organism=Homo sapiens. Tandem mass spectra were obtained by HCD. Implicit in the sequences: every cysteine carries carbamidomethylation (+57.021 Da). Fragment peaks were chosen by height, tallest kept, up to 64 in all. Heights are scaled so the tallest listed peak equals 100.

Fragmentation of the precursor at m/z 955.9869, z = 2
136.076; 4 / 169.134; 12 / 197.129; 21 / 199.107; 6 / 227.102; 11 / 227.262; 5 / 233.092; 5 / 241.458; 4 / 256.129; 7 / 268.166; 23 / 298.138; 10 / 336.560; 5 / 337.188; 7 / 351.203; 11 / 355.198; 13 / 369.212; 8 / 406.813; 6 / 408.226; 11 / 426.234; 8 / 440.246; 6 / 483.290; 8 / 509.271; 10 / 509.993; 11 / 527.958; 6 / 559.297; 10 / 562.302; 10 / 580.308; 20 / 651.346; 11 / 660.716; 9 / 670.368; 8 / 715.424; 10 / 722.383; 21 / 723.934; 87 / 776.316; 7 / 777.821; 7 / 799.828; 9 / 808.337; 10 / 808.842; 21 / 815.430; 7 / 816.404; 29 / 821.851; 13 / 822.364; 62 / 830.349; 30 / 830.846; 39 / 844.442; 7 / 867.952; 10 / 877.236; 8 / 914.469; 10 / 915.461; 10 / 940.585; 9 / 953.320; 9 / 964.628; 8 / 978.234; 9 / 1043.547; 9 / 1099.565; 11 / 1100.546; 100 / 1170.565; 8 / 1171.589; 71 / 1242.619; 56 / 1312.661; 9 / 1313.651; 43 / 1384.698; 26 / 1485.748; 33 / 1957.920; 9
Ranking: {"SAPVATAAAAGQVQQ[Deamidated]QQQR": "50%", "SAPVATAAAAGQVQ[Deamidated]QQQQR": "40%"}
Positional isomers that this scan does not fully resolve.
Protein match: Protein phosphatase 1 regulatory subunit 14C (PPP1R14C, Q8TAE6)
Observed mass: 1909.959 Da
Assigned peaks for the leading candidate: y9 at 1100.55, y10 at 1171.59, y11 at 1242.62, y12 at 1313.65, y14 at 1485.75, y6 at 816.40, y13 at 1384.70, internal APV at 268.17, internal PV at 197.13, b9-18 at 722.38, b7-18 at 580.31, b4 at 355.20, internal PV-28 at 169.13, b8-18 at 651.35, b5-18 at 408.23, y4 at 559.30, b6-18 at 509.27, y17-18^2 at 867.95, y7 at 915.46, b5 at 426.23, internal PVAT at 369.21, b4-18 at 337.19, b3 at 256.13